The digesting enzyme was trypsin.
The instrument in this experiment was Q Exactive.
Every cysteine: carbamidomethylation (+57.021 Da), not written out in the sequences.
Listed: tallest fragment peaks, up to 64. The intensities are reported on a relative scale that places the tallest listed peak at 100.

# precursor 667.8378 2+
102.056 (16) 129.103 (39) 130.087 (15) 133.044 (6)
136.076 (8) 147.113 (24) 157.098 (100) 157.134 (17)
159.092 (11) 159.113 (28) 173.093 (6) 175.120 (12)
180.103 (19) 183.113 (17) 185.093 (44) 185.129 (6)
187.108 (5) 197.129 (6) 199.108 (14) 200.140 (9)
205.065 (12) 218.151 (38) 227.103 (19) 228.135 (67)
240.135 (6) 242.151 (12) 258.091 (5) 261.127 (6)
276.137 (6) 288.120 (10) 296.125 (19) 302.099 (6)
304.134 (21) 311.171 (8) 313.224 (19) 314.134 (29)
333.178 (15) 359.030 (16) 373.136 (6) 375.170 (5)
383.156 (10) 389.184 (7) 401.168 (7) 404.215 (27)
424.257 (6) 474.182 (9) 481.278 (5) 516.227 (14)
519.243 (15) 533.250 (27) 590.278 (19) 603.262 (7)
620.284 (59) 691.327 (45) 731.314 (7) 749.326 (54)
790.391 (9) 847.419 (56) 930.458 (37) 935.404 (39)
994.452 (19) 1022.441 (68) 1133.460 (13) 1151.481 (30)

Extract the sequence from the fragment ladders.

The precursor ion (m/z 667.8378, charge 2+) has a neutral mass of 1333.661 Da.

In the y series, reading runs from the C-terminus and begins at water plus a proton (19.018):
y1 147.113: +128.095 = K
y2 218.151: +71.038 = A
y3 333.178: +115.027 = D
y4 404.215: +71.037 = A
y5 519.243: +115.028 = D
y6 590.278: +71.035 = A
y7 691.327: +101.049 = T
y8 790.391: +99.064 = V
y9 847.419: +57.028 = G
y10 994.452: +147.033 = M(+15.99)
Going from the last y ion to the whole peptide (MH+): 340.22 = a stretch that the mass alone does not identify

b fragments, read from the N-terminus, starting with one proton (1.007):
b 157.098: +156.091 = maybe R, or G + V; order not shown
b 228.135: +71.037 = A

From b 228.135, y 994.452 and the neutral mass: 113.09 = L/I

Combined: <gap 156.091>ALM(+15.99)GVTADADAK. These steps give only the mass of each gap. I and L are not distinguished.

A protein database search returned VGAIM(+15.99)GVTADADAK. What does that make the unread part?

Gap 156.091 -> VG (156.090)
Calculated mass 1333.655 Da; observed 1333.661 Da.

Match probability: 0.99
Assignments:
* 147.113 = y1
* 218.151 = y2
* 333.178 = y3
* 404.215 = y4
* 519.243 = y5
* 590.278 = y6
* 691.327 = y7
* 790.391 = y8
* 847.419 = y9
* 994.452 = y10
* 157.098 = b2
* 228.135 = b3
* 130.087 = y1-17
* 930.458 = y10-64
* 424.257 = b5-64
* 481.278 = b6-64
* 129.103 = a2
* 200.140 = a3
* 242.151 = internal-GAI
* 288.120 = internal-TAD
* 302.099 = internal-DAD
* 304.134 = internal-M(+15.99)GV
* 373.136 = internal-ADAD
* 389.184 = internal-GAIM(+15.99)